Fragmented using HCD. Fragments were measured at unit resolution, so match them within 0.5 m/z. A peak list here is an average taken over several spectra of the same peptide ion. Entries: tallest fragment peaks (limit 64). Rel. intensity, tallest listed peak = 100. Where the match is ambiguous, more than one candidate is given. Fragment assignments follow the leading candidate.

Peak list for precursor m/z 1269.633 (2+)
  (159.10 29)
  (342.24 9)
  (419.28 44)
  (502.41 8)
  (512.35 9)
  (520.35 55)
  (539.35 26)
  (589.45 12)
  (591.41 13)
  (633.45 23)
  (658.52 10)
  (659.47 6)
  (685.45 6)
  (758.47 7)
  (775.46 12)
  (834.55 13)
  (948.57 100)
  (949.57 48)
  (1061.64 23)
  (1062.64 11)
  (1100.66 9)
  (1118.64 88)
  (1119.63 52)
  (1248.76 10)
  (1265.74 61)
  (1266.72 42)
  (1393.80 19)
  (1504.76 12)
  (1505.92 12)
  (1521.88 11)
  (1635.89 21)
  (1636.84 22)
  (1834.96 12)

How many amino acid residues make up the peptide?
The peptide has 25 residues.

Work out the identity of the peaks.
419.28: y4+
520.35: y5+ +T
633.45: y6+ +L
834.55: y8+ +NS
948.57: y10+ +GG
1061.64: y11+ +L
1118.64: y12+ +G
1265.74: y13+ +F
1393.80: y14+ +Q
1521.88: y15+ +Q
1635.89: y16+ +N
1834.96: y18+ +AQ
775.46: b8+
502.41: y5-H2O+
1100.66: y12-H2O+
1248.76: y13-NH3+
1504.76: y15-NH3+
539.35: b6-H2O+
758.47: b8-NH3+
159.10: a2+
949.57: y10+ isotope
1062.64: y11+ isotope
1119.63: y12+ isotope
1266.72: y13+ isotope
1505.92: y15-NH3+ isotope
1636.84: y16+ isotope

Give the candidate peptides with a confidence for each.
- SVEIAGFAQNQQFGLGGNSLTSGQK	99%

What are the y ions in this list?
y4, y5, y6, y8, y10, y11, y12, y13, y14, y15, y16 and y18.

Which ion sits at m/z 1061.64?
m/z 1061.64 corresponds to y11+, i.e. the last 11 residues (LGGNSLTSGQK), charge 1+.